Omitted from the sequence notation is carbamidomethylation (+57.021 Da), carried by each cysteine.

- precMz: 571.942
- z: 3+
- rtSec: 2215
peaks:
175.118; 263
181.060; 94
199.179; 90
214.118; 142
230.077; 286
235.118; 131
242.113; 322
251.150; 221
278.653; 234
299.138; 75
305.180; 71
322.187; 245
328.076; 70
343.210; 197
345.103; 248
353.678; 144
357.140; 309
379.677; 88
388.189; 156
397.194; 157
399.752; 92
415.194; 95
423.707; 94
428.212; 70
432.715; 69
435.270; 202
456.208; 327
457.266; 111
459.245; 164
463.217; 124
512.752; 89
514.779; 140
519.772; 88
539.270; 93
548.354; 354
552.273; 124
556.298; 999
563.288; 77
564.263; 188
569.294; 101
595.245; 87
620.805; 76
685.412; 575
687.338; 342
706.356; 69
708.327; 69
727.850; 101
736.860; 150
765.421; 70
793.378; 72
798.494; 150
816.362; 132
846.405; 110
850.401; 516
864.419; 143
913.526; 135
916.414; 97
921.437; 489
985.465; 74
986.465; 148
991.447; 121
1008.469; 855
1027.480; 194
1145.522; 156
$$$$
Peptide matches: {"[Delta:H(2)C(2)]-SQDVLHSAYMPHFR": "85%"}
Modifications: an acetaldehyde adduct on the N-terminus | Bonds covered: 12 of 13 | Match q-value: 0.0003 | Taxon: Flavobacterium johnsoniae
Peak labels: 175.118 [y1], 322.187 [y2], 459.245 [y3], 556.298 [y4], 278.653 [y4++], 687.338 [y5], 850.401 [y6], 921.437 [y7], 1008.469 [y8], 1145.522 [y9], 736.860 [y12++], 242.113 [b2], 357.140 [b3], 456.208 [b4], 569.294 [b5], 706.356 [b6], 353.678 [b6++], 793.378 [b7], 397.194 [b7++], 864.419 [b8], 432.715 [b8++], 1027.480 [b9], 539.270 [y4-NH3], 991.447 [y8-NH3], 564.263 [y9-H2O++], 620.805 [y10-H2O++], 727.850 [y12-H2O++], 388.189 [b7-H2O++], 846.405 [b8-H2O], 423.707 [b8-H2O++], 214.118 [a2], 428.212 [a4], 235.118 [int(PH)], 251.150 [int(LH)]

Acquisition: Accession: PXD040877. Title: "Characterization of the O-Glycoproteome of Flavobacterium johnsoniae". The sample comes from Flavobacterium johnsoniae UW101. Recorded for this sample: strain: UW101; extract: SDS-PAGE gel bands, trypsin digest. The protease used was trypsin. Instrument used: Orbitrap Fusion Lumos.